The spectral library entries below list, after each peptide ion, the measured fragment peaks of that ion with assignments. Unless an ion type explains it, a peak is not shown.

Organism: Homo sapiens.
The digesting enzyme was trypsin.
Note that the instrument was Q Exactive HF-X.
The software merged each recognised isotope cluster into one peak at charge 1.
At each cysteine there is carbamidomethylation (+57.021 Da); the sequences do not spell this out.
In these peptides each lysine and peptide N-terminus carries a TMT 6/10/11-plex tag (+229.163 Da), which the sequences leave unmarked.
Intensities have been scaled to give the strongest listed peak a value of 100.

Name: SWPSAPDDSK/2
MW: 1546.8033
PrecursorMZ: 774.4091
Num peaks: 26
159.0917 5 imm W
230.1704 100 tag ion
238.1189 4 internal PSA-H2O
256.1292 2 internal PSA
289.2073 13 a1
317.2023 58 b1
376.2758 36 y1
395.7111 4 y5 2+
463.3077 44 y2
475.2866 28 a2
485.2704 8 b2-H2O
503.2817 37 b2
578.3347 16 y3
659.3703 3 a4
687.3675 12 b4
693.3616 3 y4
730.4092 9 a5
758.4030 14 b5
790.4147 36 y5
861.4520 8 y6
948.4839 9 y7
970.4836 3 b7
1027.5245 3 y8-H2O
1045.5374 41 y8
1085.5098 8 b8
1231.6165 5 y9
ID confidence: very high